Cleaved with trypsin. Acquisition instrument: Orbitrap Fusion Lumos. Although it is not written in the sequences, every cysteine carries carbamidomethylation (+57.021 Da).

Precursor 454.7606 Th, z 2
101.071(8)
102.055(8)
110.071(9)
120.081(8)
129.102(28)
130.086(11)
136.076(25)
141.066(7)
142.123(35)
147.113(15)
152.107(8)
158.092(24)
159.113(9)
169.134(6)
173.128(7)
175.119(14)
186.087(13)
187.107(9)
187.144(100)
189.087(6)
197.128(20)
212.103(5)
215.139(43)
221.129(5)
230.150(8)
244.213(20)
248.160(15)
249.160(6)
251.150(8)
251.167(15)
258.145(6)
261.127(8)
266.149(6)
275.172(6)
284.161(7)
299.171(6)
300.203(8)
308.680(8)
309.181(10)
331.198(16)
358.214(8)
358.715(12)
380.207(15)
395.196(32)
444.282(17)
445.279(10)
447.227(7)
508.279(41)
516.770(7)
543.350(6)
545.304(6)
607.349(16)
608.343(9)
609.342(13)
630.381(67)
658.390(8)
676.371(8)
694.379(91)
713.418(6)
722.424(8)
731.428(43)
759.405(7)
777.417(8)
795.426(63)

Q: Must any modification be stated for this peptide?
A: Yes, it carries oxidation on M6.

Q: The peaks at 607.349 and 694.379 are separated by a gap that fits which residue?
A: The difference is 87.030, which corresponds to serine (S), residue mass 87.032.

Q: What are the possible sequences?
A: ITSVIM[Oxidation]TK 99%

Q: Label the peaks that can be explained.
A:
y1-18	129.102
y1-17	130.086
y1	147.113
internal-SV-28	159.113
internal-SV	187.107
a2	187.144
internal-TS	189.087
b2-18	197.128
b2	215.139
y2-18	230.150
y2	248.160
internal-IM[Oxidation]	261.127
b3-18	284.161
y3-64	331.198
y3	395.196
y4-64	444.282
internal-SVIM[Oxidation]	447.227
y4	508.279
y5-64	543.350
y5	607.349
y6-64	630.381
y6-18	676.371
y6	694.379
y7-64	731.428
y7-18	777.417
y7	795.426

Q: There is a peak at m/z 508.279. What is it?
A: The peak at m/z 508.279 comes from y4, that is, the last 4 residues (IMTK), charge 1+.

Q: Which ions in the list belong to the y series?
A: y1, y2, y3, y4, y5, y6 and y7.

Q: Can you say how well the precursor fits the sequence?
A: m/z (calc) = 454.7597; error = +2.0 ppm.